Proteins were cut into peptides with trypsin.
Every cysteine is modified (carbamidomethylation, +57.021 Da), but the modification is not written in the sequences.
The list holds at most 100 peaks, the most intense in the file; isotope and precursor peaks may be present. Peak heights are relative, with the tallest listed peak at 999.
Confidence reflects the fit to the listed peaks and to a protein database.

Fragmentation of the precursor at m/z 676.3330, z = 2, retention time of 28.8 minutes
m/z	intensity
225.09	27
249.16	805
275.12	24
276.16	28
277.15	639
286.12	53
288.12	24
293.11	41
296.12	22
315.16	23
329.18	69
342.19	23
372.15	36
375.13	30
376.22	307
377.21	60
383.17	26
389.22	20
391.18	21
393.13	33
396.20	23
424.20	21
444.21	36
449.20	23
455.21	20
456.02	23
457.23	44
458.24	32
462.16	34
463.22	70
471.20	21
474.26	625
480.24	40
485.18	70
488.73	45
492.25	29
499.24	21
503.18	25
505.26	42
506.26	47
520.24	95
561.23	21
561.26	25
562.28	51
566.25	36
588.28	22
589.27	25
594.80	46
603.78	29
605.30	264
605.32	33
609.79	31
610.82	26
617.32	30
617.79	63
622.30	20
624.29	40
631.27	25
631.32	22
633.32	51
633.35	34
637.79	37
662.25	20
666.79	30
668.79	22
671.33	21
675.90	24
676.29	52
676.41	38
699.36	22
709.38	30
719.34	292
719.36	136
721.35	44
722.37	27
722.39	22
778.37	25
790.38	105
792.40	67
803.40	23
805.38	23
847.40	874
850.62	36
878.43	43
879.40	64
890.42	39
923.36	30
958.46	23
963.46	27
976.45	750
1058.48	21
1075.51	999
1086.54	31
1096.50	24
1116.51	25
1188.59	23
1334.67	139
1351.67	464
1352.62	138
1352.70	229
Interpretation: YIVEGANMPTTR
Conf.: 99%
Modified residues: none
Mass error: -6.5 ppm
Observed mass: 1350.651 Da
Order not fixed by the main ion series: T10-R12
Peak identities: 377.21 y3, 474.26 y4, 605.30 y5, 719.34 y6, 790.38 y7, 847.40 y8, 424.20 y8++, 976.45 y9, 488.73 y9++, 1075.51 y10, 1188.59 y11, 594.80 y11++, 277.15 b2, 376.22 b3, 505.26 b4, 562.28 b5, 633.32 b6, 457.23 y4-NH3, 588.28 y5-NH3, 1058.48 b10-H2O, 249.16 a2, 605.32 a6, 372.15 int. EGAN